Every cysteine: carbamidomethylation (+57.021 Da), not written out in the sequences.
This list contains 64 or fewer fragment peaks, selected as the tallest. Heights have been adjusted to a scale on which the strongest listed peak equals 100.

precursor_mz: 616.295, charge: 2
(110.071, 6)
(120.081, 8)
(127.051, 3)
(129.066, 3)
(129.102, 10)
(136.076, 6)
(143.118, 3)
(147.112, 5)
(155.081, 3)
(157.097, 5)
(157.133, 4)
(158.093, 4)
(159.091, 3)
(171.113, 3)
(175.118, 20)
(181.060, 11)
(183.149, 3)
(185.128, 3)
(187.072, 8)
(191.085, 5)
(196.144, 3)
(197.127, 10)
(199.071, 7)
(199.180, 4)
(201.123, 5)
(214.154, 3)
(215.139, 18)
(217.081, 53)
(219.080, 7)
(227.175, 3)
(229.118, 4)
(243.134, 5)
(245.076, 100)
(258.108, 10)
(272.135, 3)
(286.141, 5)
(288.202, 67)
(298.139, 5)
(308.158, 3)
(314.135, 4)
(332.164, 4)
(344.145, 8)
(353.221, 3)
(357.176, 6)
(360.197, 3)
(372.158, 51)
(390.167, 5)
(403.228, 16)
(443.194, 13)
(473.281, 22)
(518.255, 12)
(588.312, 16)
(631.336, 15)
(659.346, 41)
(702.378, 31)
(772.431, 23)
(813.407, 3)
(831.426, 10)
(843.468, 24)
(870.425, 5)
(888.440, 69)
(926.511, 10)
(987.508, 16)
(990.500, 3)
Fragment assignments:
175.118,y1 +R
288.202,y2 +L
403.228,y3 +D
518.255,y4 +D
631.336,y5 +I
702.378,y6 +A
831.426,y7 +E
888.440,y8 +G
987.508,y9 +V
245.076,b2 +DE
344.145,b3 +V
158.093,y1-NH3
813.407,y7-H2O
870.425,y8-H2O
217.081,a2
129.102,internal-VG-CO
157.097,internal-VG
157.133,internal-AI-CO
185.128,internal-AI
187.072,internal-GE
201.123,internal-EV-CO
229.118,internal-EV
258.108,internal-GEA
286.141,internal-EVG
357.176,internal-VGEA
Proposed sequence: DEVGEAIDDLR
ID confidence: near certain, 99%
Next best: -
Mods: none | Molecular formula: C50H82N14O22 | Share of listed intensity explained: 58% | Bonds covered: 9 of 10

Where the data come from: The proteins underwent trypsin digestion. Spectra from Q Exactive, fragmentation method HCD.